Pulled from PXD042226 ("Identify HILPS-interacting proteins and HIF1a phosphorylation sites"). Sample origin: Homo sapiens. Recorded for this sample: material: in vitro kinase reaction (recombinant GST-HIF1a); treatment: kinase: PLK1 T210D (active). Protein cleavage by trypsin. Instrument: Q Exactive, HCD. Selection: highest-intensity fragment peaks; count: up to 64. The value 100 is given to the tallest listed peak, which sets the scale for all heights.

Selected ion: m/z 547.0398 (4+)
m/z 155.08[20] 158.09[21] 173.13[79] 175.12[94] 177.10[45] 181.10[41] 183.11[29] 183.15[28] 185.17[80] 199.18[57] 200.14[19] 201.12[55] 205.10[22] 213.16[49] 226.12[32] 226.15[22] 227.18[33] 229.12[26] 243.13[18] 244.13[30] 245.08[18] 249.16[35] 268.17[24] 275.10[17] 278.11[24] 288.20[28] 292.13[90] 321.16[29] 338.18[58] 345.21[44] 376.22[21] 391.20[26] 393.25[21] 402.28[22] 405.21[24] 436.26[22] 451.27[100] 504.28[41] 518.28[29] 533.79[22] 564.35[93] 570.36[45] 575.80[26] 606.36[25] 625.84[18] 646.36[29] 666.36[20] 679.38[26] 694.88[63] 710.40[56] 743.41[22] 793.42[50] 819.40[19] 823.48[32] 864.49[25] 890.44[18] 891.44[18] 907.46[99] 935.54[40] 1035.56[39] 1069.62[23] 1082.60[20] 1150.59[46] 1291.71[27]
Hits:
  VLYQVEGFVDKNNDLLYR (confidence 99%)
Theoretical neutral mass: 2184.1215 Da; Mass error: +3.9 ppm; Share of listed intensity explained: 42%; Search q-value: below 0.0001; Source protein: Unconventional myosin-Ib (MYO1B, O43795); Species: Homo sapiens; Precursor neutral mass: 2184.130 Da; Residues whose order the peaks leave open: V1-L2, V5-V9
Fragment matches: {"158.09": "y1-17", "175.12": "y1", "185.17": "a2", "213.16": "b2", "321.16": "y2-17", "338.18": "y2", "376.22": "b3", "391.20": "internal YQV", "405.21": "internal LYQ", "451.27": "y3", "504.28": "b4", "518.28": "y8^2", "564.35": "y4", "575.80": "y9^2", "679.38": "y5", "793.42": "y6", "890.44": "y7-17", "891.44": "y7-17+i", "907.46": "y7", "1035.56": "b9", "1150.59": "b10"}